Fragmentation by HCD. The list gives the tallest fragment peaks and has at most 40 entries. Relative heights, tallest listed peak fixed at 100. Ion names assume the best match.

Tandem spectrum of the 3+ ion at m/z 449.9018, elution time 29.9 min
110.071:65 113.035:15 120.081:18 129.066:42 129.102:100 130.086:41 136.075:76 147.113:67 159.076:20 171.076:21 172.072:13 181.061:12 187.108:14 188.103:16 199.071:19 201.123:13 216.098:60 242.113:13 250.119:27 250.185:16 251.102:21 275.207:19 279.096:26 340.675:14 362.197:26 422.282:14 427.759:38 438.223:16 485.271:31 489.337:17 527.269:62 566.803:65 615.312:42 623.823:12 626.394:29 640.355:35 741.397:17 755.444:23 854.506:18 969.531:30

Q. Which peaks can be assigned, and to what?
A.
147.113: y1
275.207: y2
489.337: y4
626.394: y5
755.444: y6
854.506: y7
427.759: y7(2+)
969.531: y8
485.271: y8(2+)
566.803: y9(2+)
623.823: y10(2+)
216.098: b2
129.102: y1-H2O
130.086: y1-NH3
615.312: y10-NH3(2+)
199.071: b2-NH3
188.103: a2
251.102: internal YD-CO
279.096: internal YD
110.071: Imm-H
136.075: Imm-Y

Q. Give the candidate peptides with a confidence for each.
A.
  TNYDVEHTIKK [99%]

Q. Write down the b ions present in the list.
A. b2.

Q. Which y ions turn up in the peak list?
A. y1, y2, y4, y5, y6, y7, y8, y9 and y10.

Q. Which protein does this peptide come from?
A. Annexin A6 (ANXA6, P08133), residues 570 to 580.